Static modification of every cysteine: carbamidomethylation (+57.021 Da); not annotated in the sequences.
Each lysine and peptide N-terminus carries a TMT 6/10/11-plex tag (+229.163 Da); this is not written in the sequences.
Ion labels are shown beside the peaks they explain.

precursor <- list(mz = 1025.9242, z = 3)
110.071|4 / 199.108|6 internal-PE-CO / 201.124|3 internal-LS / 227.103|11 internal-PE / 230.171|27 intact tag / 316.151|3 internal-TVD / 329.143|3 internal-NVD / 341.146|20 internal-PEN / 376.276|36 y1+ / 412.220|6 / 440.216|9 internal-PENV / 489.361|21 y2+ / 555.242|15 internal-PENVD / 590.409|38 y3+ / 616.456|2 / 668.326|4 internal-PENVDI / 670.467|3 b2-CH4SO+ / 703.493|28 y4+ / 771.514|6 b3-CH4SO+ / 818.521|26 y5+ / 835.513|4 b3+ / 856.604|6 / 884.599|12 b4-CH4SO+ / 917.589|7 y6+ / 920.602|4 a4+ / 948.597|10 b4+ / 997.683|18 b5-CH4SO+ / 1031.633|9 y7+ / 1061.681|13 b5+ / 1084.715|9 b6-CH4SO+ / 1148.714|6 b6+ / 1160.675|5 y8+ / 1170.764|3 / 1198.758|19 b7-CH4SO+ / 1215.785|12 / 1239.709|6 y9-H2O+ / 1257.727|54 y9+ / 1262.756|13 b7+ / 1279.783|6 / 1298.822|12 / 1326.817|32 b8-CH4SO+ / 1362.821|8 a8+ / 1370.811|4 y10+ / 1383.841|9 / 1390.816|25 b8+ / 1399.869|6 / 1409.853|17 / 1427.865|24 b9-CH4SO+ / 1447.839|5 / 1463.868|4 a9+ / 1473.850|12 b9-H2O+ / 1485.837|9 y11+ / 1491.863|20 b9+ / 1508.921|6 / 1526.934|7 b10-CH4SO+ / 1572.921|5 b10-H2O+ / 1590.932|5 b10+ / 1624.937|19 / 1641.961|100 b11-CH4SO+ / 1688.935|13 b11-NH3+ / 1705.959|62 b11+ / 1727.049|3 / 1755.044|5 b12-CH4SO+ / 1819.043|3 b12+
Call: M[Oxidation]KTILSNQTVDIPENVDITLK (confidence 99%)
PTMs: oxidation on M1; Error: +0.1 ppm; Matched intensity: 87%; Cleavages seen: 18 of 20; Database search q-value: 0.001; Organism: Homo sapiens; Neutral mass: 3074.751 Da

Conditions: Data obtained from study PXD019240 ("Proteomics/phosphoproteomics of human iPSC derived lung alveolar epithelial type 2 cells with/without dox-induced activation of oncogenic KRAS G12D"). Sample: Homo sapiens. Sample details: strain: iPSC line with NKX2-1 GFP and SFTPC tdTomato reporters; material: iPSC-derived alveolar epithelial type 2 cells; genotype: doxycycline-inducible KRAS G12D in AAVS1; extract: whole proteome; tmt mix: doxycycline vs vehicle. Protein digestion was performed with trypsin. Recorded on Q Exactive HF-X. The software merged each recognised isotope cluster into one peak at charge 1.